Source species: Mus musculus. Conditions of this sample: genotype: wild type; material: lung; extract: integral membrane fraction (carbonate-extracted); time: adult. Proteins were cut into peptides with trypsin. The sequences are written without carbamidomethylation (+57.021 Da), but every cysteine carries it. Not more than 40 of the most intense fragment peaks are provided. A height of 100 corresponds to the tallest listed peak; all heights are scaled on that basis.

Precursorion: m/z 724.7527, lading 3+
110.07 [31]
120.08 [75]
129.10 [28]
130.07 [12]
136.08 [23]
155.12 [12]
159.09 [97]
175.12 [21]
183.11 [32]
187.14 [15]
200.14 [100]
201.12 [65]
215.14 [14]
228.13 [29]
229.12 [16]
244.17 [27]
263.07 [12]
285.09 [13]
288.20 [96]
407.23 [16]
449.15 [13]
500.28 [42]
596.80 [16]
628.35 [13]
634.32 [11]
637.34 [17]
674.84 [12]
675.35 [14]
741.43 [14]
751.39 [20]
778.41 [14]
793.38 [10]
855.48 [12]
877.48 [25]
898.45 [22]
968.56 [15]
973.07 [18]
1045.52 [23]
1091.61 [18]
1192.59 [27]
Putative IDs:
1. NITLLHYLITIVENKYPK (prob. 0.90)
Modified residues: none | Elemental formula: C103H166N24O27 | Calculated monoisotopic mass: 2171.2354 Da | Explained intensity: 33% | Bonds covered: 8 of 17 | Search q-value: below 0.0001 | From protein: Disheveled-associated activator of morphogenesis 1 (Daam1, Q8BPM0) | Position in protein: 852-869 | Observed mass: 2171.236 Da | Order taken from the database: N1-I2, T3-Y7, T10-I11, E13-K15, P17-K18
Fragment ions: 200.14 a2, 110.07 imm H, 228.13 b2, 129.10 y1-H2O, 244.17 y2, 877.48 y7, 136.08 imm Y, 1091.61 y9, 973.07 y16^2+, 407.23 y3, 968.56 b8, 778.41 y6, 855.48 b7